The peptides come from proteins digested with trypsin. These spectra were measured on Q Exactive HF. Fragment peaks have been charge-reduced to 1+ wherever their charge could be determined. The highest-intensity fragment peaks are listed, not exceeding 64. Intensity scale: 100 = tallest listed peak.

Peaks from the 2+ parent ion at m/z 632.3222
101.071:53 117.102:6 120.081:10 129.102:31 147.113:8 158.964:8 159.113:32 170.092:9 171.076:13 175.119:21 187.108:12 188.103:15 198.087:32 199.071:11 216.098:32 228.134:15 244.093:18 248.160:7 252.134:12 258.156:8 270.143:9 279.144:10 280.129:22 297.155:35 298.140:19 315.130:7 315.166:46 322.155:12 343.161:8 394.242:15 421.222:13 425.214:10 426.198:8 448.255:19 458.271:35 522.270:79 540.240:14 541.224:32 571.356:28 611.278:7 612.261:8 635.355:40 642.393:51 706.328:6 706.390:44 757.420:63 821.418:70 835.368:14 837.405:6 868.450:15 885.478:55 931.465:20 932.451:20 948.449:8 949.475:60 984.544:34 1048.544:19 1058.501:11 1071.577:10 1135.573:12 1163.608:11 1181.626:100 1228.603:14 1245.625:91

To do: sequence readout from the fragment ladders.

Precursor (2+) at m/z 632.3222: neutral mass 1262.630 Da.

y ladder, starting at 19.018 for water plus a proton, read from the C-terminus:
y1 175.119: +156.101 = R
y2 322.155: +147.036 = M(+15.99)
y3 421.222: +99.067 = V
y4 522.270: +101.048 = T
y5 635.355: +113.085 = L/I
y6 706.390: +71.035 = A
y7 821.418: +115.028 = D
y8 949.475: +128.057 = Q
y9 1048.544: +99.069 = V
y10 1135.573: +87.029 = S
MH+ - last y ion: 128.06 = Q

From a start of one proton (1.007), the b ions read from the N-terminal end:
b2 216.098: +215.091 = a gap (could be N + T, or Q + S, in either order)
b3 315.166: +99.068 = V

matched_peptide = QSVQDAITVM(ox)R; calculated_mass = 1262.629 Da. The ladders do not distinguish L from I.

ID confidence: very high, 99%
Labelled peaks: 175.119 -> y1, 322.155 -> y2, 421.222 -> y3, 522.270 -> y4, 635.355 -> y5, 706.390 -> y6, 821.418 -> y7, 949.475 -> y8, 1048.544 -> y9, 1135.573 -> y10, 216.098 -> b2, 315.166 -> b3, 258.156 -> y2-CH4SO, 458.271 -> y4-CH4SO, 571.356 -> y5-CH4SO, 642.393 -> y6-CH4SO, 757.420 -> y7-CH4SO, 885.478 -> y8-CH4SO, 931.465 -> y8-H2O, 932.451 -> y8-NH3, 984.544 -> y9-CH4SO, 1071.577 -> y10-CH4SO, 198.087 -> b2-H2O, 199.071 -> b2-NH3, 297.155 -> b3-H2O, 298.140 -> b3-NH3, 425.214 -> b4-H2O, 426.198 -> b4-NH3, 540.240 -> b5-H2O, 541.224 -> b5-NH3, 611.278 -> b6-H2O, 612.261 -> b6-NH3, 101.071 -> a1, 188.103 -> a2, 159.113 -> internal SV-CO, 187.108 -> internal SV, 228.134 -> internal VQ, 244.093 -> internal QD, 315.130 -> internal QDA, 343.161 -> internal VQD